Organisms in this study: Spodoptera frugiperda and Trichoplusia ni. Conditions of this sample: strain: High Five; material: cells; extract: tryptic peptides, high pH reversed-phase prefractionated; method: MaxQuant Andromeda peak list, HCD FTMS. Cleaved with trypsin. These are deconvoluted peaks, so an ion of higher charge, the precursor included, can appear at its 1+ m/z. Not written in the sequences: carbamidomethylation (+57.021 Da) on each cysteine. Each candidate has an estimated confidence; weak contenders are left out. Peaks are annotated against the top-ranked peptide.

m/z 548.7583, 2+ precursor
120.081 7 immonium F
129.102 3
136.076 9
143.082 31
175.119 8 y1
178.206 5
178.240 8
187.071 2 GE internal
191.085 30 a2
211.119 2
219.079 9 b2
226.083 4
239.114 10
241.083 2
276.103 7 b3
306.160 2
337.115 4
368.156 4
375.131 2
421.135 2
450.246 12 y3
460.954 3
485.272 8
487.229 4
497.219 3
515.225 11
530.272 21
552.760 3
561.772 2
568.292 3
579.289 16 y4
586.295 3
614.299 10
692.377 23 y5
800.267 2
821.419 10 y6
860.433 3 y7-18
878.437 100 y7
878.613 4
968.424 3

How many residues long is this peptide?
A total of 9 residues.

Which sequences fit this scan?
SMGELEFQR (99%)

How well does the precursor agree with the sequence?
By calculation the m/z is 548.7582, which means an error of +0.1 ppm.